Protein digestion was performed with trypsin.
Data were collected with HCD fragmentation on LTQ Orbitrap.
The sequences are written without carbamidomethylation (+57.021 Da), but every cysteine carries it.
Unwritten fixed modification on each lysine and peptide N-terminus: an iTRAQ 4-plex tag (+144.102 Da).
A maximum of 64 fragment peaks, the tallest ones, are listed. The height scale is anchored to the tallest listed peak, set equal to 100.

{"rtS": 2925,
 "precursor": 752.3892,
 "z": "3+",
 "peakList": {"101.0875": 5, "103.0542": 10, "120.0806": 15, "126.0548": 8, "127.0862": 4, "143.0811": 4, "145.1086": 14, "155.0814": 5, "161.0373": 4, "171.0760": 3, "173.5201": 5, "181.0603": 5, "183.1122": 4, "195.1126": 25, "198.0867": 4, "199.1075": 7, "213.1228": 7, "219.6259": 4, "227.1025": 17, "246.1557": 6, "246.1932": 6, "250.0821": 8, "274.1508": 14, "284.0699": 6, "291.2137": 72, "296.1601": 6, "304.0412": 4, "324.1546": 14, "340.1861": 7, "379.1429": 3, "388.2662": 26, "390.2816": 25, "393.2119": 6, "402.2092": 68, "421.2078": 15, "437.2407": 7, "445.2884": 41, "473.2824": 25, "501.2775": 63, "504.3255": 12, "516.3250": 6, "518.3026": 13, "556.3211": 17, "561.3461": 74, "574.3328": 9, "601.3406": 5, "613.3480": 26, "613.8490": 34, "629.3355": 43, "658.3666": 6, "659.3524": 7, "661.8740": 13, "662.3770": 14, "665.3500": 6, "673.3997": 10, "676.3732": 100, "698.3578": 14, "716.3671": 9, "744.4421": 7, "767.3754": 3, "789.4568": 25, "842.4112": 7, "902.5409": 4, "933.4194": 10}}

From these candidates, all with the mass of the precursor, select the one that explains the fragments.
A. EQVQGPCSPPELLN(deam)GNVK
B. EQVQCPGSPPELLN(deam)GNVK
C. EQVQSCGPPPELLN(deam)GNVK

Choose C, EQVQSCGPPPELLN(deam)GNVK. Looking at matched b and y ions, we get 12 for A, 12 for B and 15 for C.

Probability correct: 99%
Explained peaks:
m/z 127.0862: int GP-CO
m/z 145.1086: cleaved tag
m/z 155.0814: int GP
m/z 195.1126: int PP
m/z 199.1075: int PE-CO
m/z 227.1025: int PE
m/z 246.1557: a1
m/z 274.1508: b1
m/z 291.2137: y1
m/z 324.1546: int PPE
m/z 340.1861: int PEL
m/z 390.2816: y2
m/z 402.2092: b2
m/z 421.2078: int PPPE
m/z 437.2407: int PPEL
m/z 473.2824: a3
m/z 501.2775: b3
m/z 504.3255: y3
m/z 561.3461: y4
m/z 601.3406: a4
m/z 613.3480: y10++
m/z 613.8490: y10++ isotope
m/z 629.3355: b4
m/z 659.3524: y5-NH3
m/z 661.8740: y11++
m/z 662.3770: y11++ isotope
m/z 665.3500: int PPELLN(deam)
m/z 676.3732: y5
m/z 698.3578: b5-H2O
m/z 716.3671: b5
m/z 789.4568: y6
m/z 902.5409: y7
m/z 933.4194: b7